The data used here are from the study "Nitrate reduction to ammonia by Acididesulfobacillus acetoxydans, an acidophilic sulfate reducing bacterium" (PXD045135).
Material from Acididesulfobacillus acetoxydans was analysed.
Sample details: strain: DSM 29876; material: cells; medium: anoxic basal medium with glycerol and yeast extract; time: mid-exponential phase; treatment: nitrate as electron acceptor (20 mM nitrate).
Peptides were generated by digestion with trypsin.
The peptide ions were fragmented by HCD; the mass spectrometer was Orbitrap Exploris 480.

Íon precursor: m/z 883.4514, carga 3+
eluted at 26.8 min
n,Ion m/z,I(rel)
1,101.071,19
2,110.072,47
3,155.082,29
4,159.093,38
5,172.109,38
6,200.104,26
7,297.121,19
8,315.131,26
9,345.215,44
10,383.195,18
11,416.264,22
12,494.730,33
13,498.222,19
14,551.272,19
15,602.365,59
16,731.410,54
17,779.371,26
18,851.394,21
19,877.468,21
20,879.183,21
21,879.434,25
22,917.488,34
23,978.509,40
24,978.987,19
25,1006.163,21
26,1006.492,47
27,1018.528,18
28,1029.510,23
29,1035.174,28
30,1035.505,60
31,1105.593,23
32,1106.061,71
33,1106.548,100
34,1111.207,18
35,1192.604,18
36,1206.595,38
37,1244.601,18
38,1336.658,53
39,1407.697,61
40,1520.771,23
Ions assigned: 345.215 is y3, 877.468 is y8, 978.509 is y9, 1244.601 is b12, 779.371 is b15^2, 1192.604 is b23-NH3^2, 101.071 is immonium Q, 110.072 is immonium H
Shortlist:
1. LGSDGKLHDSFSPTDLTFTQGVPTK (confidence 0.60)